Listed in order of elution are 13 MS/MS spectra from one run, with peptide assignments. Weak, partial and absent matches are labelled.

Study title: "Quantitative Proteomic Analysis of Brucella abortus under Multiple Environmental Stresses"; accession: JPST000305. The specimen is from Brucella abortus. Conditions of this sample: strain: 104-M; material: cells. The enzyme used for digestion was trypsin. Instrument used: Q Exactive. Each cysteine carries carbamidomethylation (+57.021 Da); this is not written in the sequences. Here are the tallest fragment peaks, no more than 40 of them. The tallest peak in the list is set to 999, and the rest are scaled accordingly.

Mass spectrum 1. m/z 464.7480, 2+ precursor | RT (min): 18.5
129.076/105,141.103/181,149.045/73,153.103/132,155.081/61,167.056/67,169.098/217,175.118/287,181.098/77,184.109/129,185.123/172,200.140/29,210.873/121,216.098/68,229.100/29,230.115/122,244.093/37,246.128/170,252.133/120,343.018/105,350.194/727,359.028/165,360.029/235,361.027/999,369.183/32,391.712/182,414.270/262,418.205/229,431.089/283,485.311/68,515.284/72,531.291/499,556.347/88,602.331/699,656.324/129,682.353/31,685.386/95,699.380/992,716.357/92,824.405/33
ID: GATPAIQDR
ID confidence: 0.99
Other possibilities: none in contention
Matched peaks:
129.076/105 [unassigned],141.103/181 [PA-28 internal],149.045/73 [unassigned],153.103/132 [unassigned],155.081/61 [unassigned],167.056/67 [unassigned],169.098/217 [PA internal],175.118/287 [y1],181.098/77 [unassigned],184.109/129 [unassigned],185.123/172 [unassigned],200.140/29 [unassigned],210.873/121 [unassigned],216.098/68 [QD-28 internal],229.100/29 [unassigned],230.115/122 [b3],244.093/37 [QD internal],246.128/170 [unassigned],252.133/120 [unassigned],343.018/105 [unassigned],350.194/727 [y6(2+)],359.028/165 [unassigned],360.029/235 [unassigned],361.027/999 [unassigned],369.183/32 [unassigned],391.712/182 [y7-18(2+)],414.270/262 [unassigned],418.205/229 [y3],431.089/283 [unassigned],485.311/68 [unassigned],515.284/72 [unassigned],531.291/499 [y4],556.347/88 [unassigned],602.331/699 [y5],656.324/129 [unassigned],682.353/31 [y6-17],685.386/95 [unassigned],699.380/992 [y6],716.357/92 [unassigned],824.405/33 [unassigned]

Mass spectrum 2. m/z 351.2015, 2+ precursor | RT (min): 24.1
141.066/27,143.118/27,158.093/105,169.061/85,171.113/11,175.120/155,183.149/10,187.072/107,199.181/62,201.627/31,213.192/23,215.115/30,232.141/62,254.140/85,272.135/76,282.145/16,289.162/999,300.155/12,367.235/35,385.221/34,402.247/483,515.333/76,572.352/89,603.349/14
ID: EGLIGGR
ID confidence: 0.99
Other possibilities: none in contention
Matched peaks:
141.066/27 [unassigned],143.118/27 [GL-28 internal],158.093/105 [y1-17],169.061/85 [b2-18],171.113/11 [GL internal],175.120/155 [y1],183.149/10 [unassigned],187.072/107 [b2],199.181/62 [unassigned],201.627/31 [y4(2+)],213.192/23 [unassigned],215.115/30 [y2-17],232.141/62 [y2],254.140/85 [unassigned],272.135/76 [y3-17],282.145/16 [b3-18],289.162/999 [y3],300.155/12 [b3],367.235/35 [unassigned],385.221/34 [y4-17],402.247/483 [y4],515.333/76 [y5],572.352/89 [y6],603.349/14 [unassigned]

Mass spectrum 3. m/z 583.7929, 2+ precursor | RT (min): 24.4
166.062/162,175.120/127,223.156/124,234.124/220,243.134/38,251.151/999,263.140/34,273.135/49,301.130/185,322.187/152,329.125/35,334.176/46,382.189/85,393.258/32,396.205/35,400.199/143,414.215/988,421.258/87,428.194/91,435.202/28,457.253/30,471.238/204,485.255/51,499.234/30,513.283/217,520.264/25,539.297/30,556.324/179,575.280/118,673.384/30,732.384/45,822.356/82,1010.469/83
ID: RYDAMANVAR
ID confidence: 0.90
Other possibilities: none in contention
Matched peaks:
166.062/162 [unassigned],175.120/127 [y1],223.156/124 [unassigned],234.124/220 [unassigned],243.134/38 [unassigned],251.151/999 [unassigned],263.140/34 [unassigned],273.135/49 [unassigned],301.130/185 [unassigned],322.187/152 [unassigned],329.125/35 [unassigned],334.176/46 [unassigned],382.189/85 [unassigned],393.258/32 [unassigned],396.205/35 [unassigned],400.199/143 [unassigned],414.215/988 [unassigned],421.258/87 [unassigned],428.194/91 [unassigned],435.202/28 [b3],457.253/30 [unassigned],471.238/204 [unassigned],485.255/51 [unassigned],499.234/30 [unassigned],513.283/217 [y5-17],520.264/25 [unassigned],539.297/30 [unassigned],556.324/179 [unassigned],575.280/118 [precursor-17(2+)],673.384/30 [unassigned],732.384/45 [y7],822.356/82 [b7],1010.469/83 [y9]

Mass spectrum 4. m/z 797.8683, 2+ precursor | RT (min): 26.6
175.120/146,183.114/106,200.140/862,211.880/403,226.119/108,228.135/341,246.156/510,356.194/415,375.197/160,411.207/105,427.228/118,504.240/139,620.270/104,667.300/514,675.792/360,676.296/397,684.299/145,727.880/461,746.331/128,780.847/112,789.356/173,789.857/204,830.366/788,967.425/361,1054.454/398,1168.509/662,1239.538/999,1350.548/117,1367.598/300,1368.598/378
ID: NLQANSHYYEEAR
ID confidence: 0.99
Other possibilities: none in contention
Matched peaks:
175.120/146 [y1],183.114/106 [unassigned],200.140/862 [a2],211.880/403 [unassigned],226.119/108 [unassigned],228.135/341 [b2],246.156/510 [y2],356.194/415 [b3],375.197/160 [y3],411.207/105 [unassigned],427.228/118 [b4],504.240/139 [y4],620.270/104 [y10(2+)],667.300/514 [y5],675.792/360 [y11-17(2+)],676.296/397 [y11-17(2+) M+1],684.299/145 [y11(2+)],727.880/461 [unassigned],746.331/128 [unassigned],780.847/112 [unassigned],789.356/173 [precursor-17(2+)],789.857/204 [precursor-17(2+) M+1],830.366/788 [y6],967.425/361 [y7],1054.454/398 [y8],1168.509/662 [y9],1239.538/999 [y10],1350.548/117 [y11-17],1367.598/300 [y11],1368.598/378 [y11 M+1]

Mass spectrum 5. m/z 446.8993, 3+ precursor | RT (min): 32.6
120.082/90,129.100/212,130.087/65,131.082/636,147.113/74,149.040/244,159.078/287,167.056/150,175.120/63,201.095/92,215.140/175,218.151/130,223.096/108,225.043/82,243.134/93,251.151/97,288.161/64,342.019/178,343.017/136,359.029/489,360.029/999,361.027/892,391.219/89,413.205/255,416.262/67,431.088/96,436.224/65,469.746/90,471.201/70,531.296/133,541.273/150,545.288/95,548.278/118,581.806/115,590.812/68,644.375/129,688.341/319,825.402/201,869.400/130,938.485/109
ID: SAEILHFGEHAK
ID confidence: 0.99
Other possibilities: none in contention
Matched peaks:
120.082/90 [Imm-F],129.100/212 [unassigned],130.087/65 [y1-17],131.082/636 [a2],147.113/74 [y1],149.040/244 [unassigned],159.078/287 [b2],167.056/150 [unassigned],175.120/63 [unassigned],201.095/92 [unassigned],215.140/175 [unassigned],218.151/130 [y2],223.096/108 [unassigned],225.043/82 [unassigned],243.134/93 [unassigned],251.151/97 [unassigned],288.161/64 [unassigned],342.019/178 [unassigned],343.017/136 [unassigned],359.029/489 [unassigned],360.029/999 [unassigned],361.027/892 [unassigned],391.219/89 [unassigned],413.205/255 [y7(2+)],416.262/67 [unassigned],431.088/96 [unassigned],436.224/65 [unassigned],469.746/90 [y8(2+)],471.201/70 [HFGE internal],531.296/133 [unassigned],541.273/150 [y5],545.288/95 [unassigned],548.278/118 [unassigned],581.806/115 [y10-18(2+)],590.812/68 [y10(2+)],644.375/129 [unassigned],688.341/319 [y6],825.402/201 [y7],869.400/130 [unassigned],938.485/109 [y8]

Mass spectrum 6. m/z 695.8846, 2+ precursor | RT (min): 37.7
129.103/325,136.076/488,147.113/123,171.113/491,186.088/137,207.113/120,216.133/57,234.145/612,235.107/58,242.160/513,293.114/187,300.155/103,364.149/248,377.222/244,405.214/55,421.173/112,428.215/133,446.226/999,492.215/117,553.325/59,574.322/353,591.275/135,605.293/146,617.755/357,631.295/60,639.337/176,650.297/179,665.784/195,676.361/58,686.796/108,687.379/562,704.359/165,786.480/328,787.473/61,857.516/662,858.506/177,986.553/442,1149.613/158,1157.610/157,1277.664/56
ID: LGAYEAVLKPDSK
ID confidence: 0.99
Other possibilities: none in contention
Matched peaks:
129.103/325 [y1-18],136.076/488 [Imm-Y],147.113/123 [y1],171.113/491 [b2],186.088/137 [unassigned],207.113/120 [AY-28 internal],216.133/57 [y2-18],234.145/612 [y2],235.107/58 [AY internal],242.160/513 [unassigned],293.114/187 [YE internal],300.155/103 [EAV internal],364.149/248 [AYE internal],377.222/244 [a4],405.214/55 [b4],421.173/112 [GAYE internal],428.215/133 [y4-18],446.226/999 [y4],492.215/117 [unassigned],553.325/59 [unassigned],574.322/353 [y5],591.275/135 [unassigned],605.293/146 [b6],617.755/357 [unassigned],631.295/60 [unassigned],639.337/176 [y12(2+)],650.297/179 [unassigned],665.784/195 [unassigned],676.361/58 [unassigned],686.796/108 [unassigned],687.379/562 [precursor-17(2+)],704.359/165 [b7],786.480/328 [y7],787.473/61 [unassigned],857.516/662 [y8],858.506/177 [unassigned],986.553/442 [y9],1149.613/158 [y10],1157.610/157 [b11],1277.664/56 [y12]

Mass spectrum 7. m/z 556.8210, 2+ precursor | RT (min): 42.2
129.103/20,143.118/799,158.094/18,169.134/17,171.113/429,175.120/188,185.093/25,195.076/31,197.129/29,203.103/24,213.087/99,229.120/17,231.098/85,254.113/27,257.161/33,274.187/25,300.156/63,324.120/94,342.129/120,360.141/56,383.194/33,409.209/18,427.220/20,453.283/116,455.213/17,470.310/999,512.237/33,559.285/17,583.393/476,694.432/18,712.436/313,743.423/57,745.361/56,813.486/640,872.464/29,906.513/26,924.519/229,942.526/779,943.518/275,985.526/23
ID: AVETEIPVVR
ID confidence: 0.99
Other possibilities: none in contention
Matched peaks:
129.103/20 [unassigned],143.118/799 [a2],158.094/18 [y1-17],169.134/17 [PV-28 internal],171.113/429 [b2],175.120/188 [y1],185.093/25 [unassigned],195.076/31 [unassigned],197.129/29 [PV internal],203.103/24 [ET-28 internal],213.087/99 [ET-18 internal],229.120/17 [VE internal],231.098/85 [ET internal],254.113/27 [unassigned],257.161/33 [y2-17],274.187/25 [y2],300.156/63 [b3],324.120/94 [unassigned],342.129/120 [ETE-18 internal],360.141/56 [ETE internal],383.194/33 [b4-18],409.209/18 [unassigned],427.220/20 [unassigned],453.283/116 [y4-17],455.213/17 [unassigned],470.310/999 [y4],512.237/33 [b5-18],559.285/17 [unassigned],583.393/476 [y5],694.432/18 [y6-18],712.436/313 [y6],743.423/57 [unassigned],745.361/56 [unassigned],813.486/640 [y7],872.464/29 [unassigned],906.513/26 [unassigned],924.519/229 [y8-18],942.526/779 [y8],943.518/275 [unassigned],985.526/23 [unassigned]

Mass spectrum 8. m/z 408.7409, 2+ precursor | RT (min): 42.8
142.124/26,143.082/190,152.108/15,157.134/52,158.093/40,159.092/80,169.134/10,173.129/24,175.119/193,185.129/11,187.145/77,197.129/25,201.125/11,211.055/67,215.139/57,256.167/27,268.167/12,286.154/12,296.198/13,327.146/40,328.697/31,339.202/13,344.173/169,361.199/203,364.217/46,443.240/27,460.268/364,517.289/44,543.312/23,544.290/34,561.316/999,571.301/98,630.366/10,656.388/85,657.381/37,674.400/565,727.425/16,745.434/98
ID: AALTVWR
ID confidence: 0.99
Other possibilities: none in contention
Matched peaks:
142.124/26 [unassigned],143.082/190 [b2],152.108/15 [unassigned],157.134/52 [AL-28 internal],158.093/40 [y1-17],159.092/80 [Imm-W],169.134/10 [unassigned],173.129/24 [TV-28 internal],175.119/193 [y1],185.129/11 [AL internal],187.145/77 [LT-28 internal],197.129/25 [LT-18 internal],201.125/11 [TV internal],211.055/67 [unassigned],215.139/57 [LT internal],256.167/27 [b3],268.167/12 [unassigned],286.154/12 [VW internal],296.198/13 [unassigned],327.146/40 [unassigned],328.697/31 [y5-18(2+)],339.202/13 [b4-18],344.173/169 [y2-17],361.199/203 [y2],364.217/46 [y6-18(2+)],443.240/27 [y3-17],460.268/364 [y3],517.289/44 [unassigned],543.312/23 [unassigned],544.290/34 [y4-17],561.316/999 [y4],571.301/98 [unassigned],630.366/10 [unassigned],656.388/85 [y5-18],657.381/37 [unassigned],674.400/565 [y5],727.425/16 [y6-18],745.434/98 [y6]

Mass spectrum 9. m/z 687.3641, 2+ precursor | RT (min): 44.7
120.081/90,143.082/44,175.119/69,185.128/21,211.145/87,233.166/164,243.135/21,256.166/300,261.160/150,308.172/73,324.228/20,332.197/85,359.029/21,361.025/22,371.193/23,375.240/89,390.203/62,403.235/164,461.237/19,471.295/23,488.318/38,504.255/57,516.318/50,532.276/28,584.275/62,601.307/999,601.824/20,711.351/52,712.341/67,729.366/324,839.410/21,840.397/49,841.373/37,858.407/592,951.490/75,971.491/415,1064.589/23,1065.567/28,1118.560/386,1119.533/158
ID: AAIFLEQPGGNTR
ID confidence: 0.99
Other possibilities: none in contention
Matched peaks:
120.081/90 [Imm-F],143.082/44 [b2],175.119/69 [y1],185.128/21 [AI internal],211.145/87 [unassigned],233.166/164 [IF-28 internal],243.135/21 [LE internal],256.166/300 [b3],261.160/150 [IF internal],308.172/73 [unassigned],324.228/20 [unassigned],332.197/85 [AIF internal],359.029/21 [unassigned],361.025/22 [unassigned],371.193/23 [LEQ internal],375.240/89 [a4],390.203/62 [FLE internal],403.235/164 [b4],461.237/19 [unassigned],471.295/23 [unassigned],488.318/38 [unassigned],504.255/57 [y5],516.318/50 [b5],532.276/28 [unassigned],584.275/62 [y6-17],601.307/999 [y6],601.824/20 [unassigned],711.351/52 [y7-18],712.341/67 [y7-17],729.366/324 [y7],839.410/21 [unassigned],840.397/49 [y8-18],841.373/37 [y8-17],858.407/592 [y8],951.490/75 [unassigned],971.491/415 [y9],1064.589/23 [unassigned],1065.567/28 [unassigned],1118.560/386 [y10],1119.533/158 [unassigned]

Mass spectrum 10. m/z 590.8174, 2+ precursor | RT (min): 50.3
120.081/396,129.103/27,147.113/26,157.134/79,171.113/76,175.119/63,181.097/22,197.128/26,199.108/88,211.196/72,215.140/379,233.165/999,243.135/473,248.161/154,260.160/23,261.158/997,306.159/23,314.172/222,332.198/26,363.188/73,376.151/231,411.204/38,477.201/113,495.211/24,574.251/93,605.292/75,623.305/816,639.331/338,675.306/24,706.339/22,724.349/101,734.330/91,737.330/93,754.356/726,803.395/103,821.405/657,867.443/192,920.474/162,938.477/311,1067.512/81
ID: LFVPTPYDTK
ID confidence: 0.99
Other possibilities: none in contention
Matched peaks:
120.081/396 [Imm-F],129.103/27 [y1-18],147.113/26 [y1],157.134/79 [unassigned],171.113/76 [PT-28 internal],175.119/63 [unassigned],181.097/22 [PT-18 internal],197.128/26 [VP internal],199.108/88 [PT internal],211.196/72 [unassigned],215.140/379 [unassigned],233.165/999 [a2],243.135/473 [unassigned],248.161/154 [y2],260.160/23 [unassigned],261.158/997 [b2],306.159/23 [unassigned],314.172/222 [unassigned],332.198/26 [unassigned],363.188/73 [y3],376.151/231 [PYD internal],411.204/38 [y7(2+)],477.201/113 [TPYD internal],495.211/24 [unassigned],574.251/93 [PTPYD internal],605.292/75 [y5-18],623.305/816 [y5],639.331/338 [unassigned],675.306/24 [unassigned],706.339/22 [y6-18],724.349/101 [y6],734.330/91 [unassigned],737.330/93 [unassigned],754.356/726 [unassigned],803.395/103 [y7-18],821.405/657 [y7],867.443/192 [unassigned],920.474/162 [y8],938.477/311 [unassigned],1067.512/81 [unassigned]

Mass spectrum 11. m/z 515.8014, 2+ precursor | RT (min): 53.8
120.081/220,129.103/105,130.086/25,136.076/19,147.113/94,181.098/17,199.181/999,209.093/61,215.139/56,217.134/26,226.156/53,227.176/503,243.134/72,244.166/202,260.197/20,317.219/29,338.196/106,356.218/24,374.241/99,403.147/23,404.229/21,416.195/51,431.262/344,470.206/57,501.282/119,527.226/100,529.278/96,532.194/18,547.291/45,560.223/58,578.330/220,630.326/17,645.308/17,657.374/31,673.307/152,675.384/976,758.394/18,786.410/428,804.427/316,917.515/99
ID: LLEPFGGGLK
ID confidence: 0.99
Other possibilities: none in contention
Matched peaks:
120.081/220 [Imm-F],129.103/105 [y1-18],130.086/25 [y1-17],136.076/19 [unassigned],147.113/94 [y1],181.098/17 [unassigned],199.181/999 [a2],209.093/61 [unassigned],215.139/56 [LE-28 internal],217.134/26 [unassigned],226.156/53 [unassigned],227.176/503 [b2],243.134/72 [LE internal],244.166/202 [unassigned],260.197/20 [y2],317.219/29 [y3],338.196/106 [y7(2+)],356.218/24 [b3],374.241/99 [y4],403.147/23 [unassigned],404.229/21 [unassigned],416.195/51 [PFGGG internal],431.262/344 [y5],470.206/57 [unassigned],501.282/119 [unassigned],527.226/100 [unassigned],529.278/96 [PFGGGL internal],532.194/18 [unassigned],547.291/45 [unassigned],560.223/58 [unassigned],578.330/220 [y6],630.326/17 [unassigned],645.308/17 [unassigned],657.374/31 [unassigned],673.307/152 [unassigned],675.384/976 [y7],758.394/18 [unassigned],786.410/428 [y8-18],804.427/316 [y8],917.515/99 [y9]

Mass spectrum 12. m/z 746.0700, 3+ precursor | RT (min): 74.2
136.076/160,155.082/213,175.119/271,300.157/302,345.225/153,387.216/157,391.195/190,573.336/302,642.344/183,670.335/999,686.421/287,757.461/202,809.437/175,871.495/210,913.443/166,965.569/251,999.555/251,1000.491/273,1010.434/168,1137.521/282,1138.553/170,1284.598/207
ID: LGELPAGTDGNVIQNAILDVAR
ID confidence: 0.90
Other possibilities: none in contention
Matched peaks:
136.076/160 [unassigned],155.082/213 [unassigned],175.119/271 [y1],300.157/302 [b3],345.225/153 [y3],387.216/157 [unassigned],391.195/190 [unassigned],573.336/302 [y5],642.344/183 [unassigned],670.335/999 [unassigned],686.421/287 [y6],757.461/202 [y7],809.437/175 [unassigned],871.495/210 [y8],913.443/166 [unassigned],965.569/251 [unassigned],999.555/251 [y9],1000.491/273 [unassigned],1010.434/168 [unassigned],1137.521/282 [unassigned],1138.553/170 [unassigned],1284.598/207 [unassigned]
Another precursor seems to contribute: VMRPGEPPTMDSAEAMFHSLFFDSER, 4+, precursor 746.84. Ions: 387.216 [b3] | 391.195 [y3] | 670.335 [b6] | 913.443 [y7] | 1284.598 [y10]

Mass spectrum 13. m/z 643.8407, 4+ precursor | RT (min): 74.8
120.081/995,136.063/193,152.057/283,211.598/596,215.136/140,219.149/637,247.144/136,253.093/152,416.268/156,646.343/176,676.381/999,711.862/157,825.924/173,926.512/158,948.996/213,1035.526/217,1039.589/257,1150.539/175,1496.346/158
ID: VFSGNRPSLTLIHDMLDPYALGR
ID confidence: 0.60
Other possibilities: none in contention
Matched peaks:
120.081/995 [Imm-F],136.063/193 [unassigned],152.057/283 [unassigned],211.598/596 [unassigned],215.136/140 [unassigned],219.149/637 [a2],247.144/136 [b2],253.093/152 [HD internal],416.268/156 [y4],646.343/176 [unassigned],676.381/999 [y6],711.862/157 [unassigned],825.924/173 [b15-18(2+)],926.512/158 [unassigned],948.996/213 [b17(2+)],1035.526/217 [y9],1039.589/257 [unassigned],1150.539/175 [y10],1496.346/158 [unassigned]